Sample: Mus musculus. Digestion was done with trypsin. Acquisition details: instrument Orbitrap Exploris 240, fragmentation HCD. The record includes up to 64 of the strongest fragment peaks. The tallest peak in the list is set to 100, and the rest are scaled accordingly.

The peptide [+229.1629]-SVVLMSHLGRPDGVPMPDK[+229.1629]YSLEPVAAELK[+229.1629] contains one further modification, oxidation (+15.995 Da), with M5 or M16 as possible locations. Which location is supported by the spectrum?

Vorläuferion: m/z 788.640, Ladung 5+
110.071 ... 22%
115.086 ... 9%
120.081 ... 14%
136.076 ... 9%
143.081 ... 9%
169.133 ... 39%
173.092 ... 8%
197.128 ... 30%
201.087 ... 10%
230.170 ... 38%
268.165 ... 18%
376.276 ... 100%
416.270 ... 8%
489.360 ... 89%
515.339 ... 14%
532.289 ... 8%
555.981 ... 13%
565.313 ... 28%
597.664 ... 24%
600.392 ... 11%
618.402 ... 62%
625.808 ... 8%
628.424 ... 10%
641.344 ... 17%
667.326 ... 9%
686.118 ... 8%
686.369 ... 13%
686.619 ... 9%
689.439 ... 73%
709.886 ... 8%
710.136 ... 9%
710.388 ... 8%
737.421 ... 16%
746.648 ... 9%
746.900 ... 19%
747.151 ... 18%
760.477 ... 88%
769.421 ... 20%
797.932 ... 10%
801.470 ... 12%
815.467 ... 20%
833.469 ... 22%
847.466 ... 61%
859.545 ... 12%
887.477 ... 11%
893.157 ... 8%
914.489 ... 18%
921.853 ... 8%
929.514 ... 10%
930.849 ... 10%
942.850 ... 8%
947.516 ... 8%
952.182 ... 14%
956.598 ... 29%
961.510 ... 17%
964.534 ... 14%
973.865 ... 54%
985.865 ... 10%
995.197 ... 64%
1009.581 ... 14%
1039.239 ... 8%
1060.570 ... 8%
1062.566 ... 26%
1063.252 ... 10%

The ion evidence from b14+++ at 565.313, b15+++ at 597.664 and b14++ at 847.466 matches a modified M5 and not a modification on M16. The modification resides on M5; written in full, [+229.1629]-SVVLM[+15.9949]SHLGRPDGVPMPDK[+229.1629]YSLEPVAAELK[+229.1629].

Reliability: almost certain
Marked peaks: 376.276 [y1+], 489.360 [y2+], 760.477 [y5+], 689.439 [y4+], 995.197 [b23+++], 618.402 [y3+], 847.466 [b14++], 169.133 [internal-VP-CO], 230.170 [tag ion], 197.128 [internal-VP], 956.598 [y7+], 565.313 [b14+++], 597.664 [b15+++], 110.071 [H immonium], 769.421 [b12++], 268.165 [internal-PVA], 914.489 [b21+++], 641.344 [b16+++], 961.510 [b16++], 515.339 [b3+], 952.182 [b22+++], 1009.581 [y14++], 859.545 [y6+], 887.477 [b15-NH3++], 600.392 [y3-H2O+], 628.424 [b4+], 201.087 [internal-AE], 797.932 [b13++], 136.076 [Y immonium], 143.081 [internal-AA], 115.086 [internal-AA-CO], 173.092 [internal-AE-CO], 1060.570 [b25+++], 416.270 [b2+], 532.289 [b13+++]